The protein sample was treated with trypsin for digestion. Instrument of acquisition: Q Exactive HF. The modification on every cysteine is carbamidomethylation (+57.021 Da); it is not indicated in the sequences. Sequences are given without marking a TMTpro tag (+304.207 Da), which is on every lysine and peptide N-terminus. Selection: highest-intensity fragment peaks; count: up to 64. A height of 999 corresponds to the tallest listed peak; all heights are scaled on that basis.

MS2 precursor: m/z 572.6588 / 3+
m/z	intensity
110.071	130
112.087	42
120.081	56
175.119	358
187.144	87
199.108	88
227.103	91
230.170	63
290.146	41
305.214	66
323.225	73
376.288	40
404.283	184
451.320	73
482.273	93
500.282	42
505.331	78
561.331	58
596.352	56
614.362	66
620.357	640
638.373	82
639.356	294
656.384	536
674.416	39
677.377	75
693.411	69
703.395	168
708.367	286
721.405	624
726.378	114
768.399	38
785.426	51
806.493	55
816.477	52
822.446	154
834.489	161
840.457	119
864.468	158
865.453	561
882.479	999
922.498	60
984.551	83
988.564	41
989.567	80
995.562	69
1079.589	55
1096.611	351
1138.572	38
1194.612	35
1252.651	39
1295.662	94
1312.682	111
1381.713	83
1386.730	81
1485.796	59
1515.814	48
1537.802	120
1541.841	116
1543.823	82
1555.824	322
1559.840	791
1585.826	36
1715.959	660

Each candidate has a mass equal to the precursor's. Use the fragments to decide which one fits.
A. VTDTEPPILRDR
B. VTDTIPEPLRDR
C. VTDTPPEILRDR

Answer: B, VTDTIPEPLRDR. Matched b and y ions by option: 10 for A, 14 for B and 10 for C.

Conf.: 99%
Matched peaks: 112.087 [immonium R-NH3]; 175.119 [y1]; 199.108 [int. PE-CO]; 227.103 [int. PE]; 290.146 [y2]; 305.214 [tag ion]; 376.288 [a1]; 404.283 [b1]; 482.273 [int. PLRD]; 505.331 [b2]; 620.357 [b3]; 638.373 [y5-H2O]; 639.356 [y5-NH3]; 656.384 [y5]; 693.411 [a4]; 703.395 [b4-H2O]; 708.367 [int. PEPLRD]; 721.405 [b4]; 768.399 [y6-NH3]; 785.426 [y6]; 806.493 [a5]; 816.477 [b5-H2O]; 834.489 [b5]; 864.468 [y7-H2O]; 865.453 [y7-NH3]; 882.479 [y7]; 995.562 [y8]; 1079.589 [y9-NH3]; 1096.611 [y9]; 1194.612 [y10-NH3]; 1295.662 [y11-NH3]; 1312.682 [y11]; 1541.841 [b11]; 1715.959 [parent]